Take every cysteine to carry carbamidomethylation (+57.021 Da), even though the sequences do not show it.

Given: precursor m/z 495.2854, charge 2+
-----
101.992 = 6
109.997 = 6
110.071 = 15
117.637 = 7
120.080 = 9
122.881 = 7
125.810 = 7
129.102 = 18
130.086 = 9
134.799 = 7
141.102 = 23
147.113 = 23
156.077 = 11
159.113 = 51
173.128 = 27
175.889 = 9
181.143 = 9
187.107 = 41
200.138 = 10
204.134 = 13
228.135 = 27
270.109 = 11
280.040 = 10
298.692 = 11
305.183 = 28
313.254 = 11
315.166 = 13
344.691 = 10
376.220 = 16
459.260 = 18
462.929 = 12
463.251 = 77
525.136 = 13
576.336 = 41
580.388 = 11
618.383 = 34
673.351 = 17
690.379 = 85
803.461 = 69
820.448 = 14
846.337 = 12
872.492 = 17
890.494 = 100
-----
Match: VSLNLSAGTK (confident)
Modifications: none | Theoretical neutral mass: 988.5553 Da | Cleavages seen: 8 of 9 | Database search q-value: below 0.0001 | Taxon: Flavobacterium johnsoniae | Observed mass: 988.556 Da
Annotation: 129.10 is y1-H2O, 130.09 is y1-NH3, 147.11 is y1, 159.11 is a2, 187.11 is b2, 200.14 is int LN-CO, 228.14 is int LN, 305.18 is y3, 315.17 is int SLN, 376.22 is y4, 463.25 is y5, 576.34 is y6, 673.35 is y7-NH3, 690.38 is y7, 803.46 is y8, 890.49 is y9

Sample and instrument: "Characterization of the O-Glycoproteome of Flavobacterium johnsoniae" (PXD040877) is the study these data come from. Organism of origin: Flavobacterium johnsoniae UW101. The sample: strain: UW101; extract: SDS-PAGE gel bands, trypsin digest. For digestion, trypsin was used. Analysis was carried out on Orbitrap Fusion Lumos.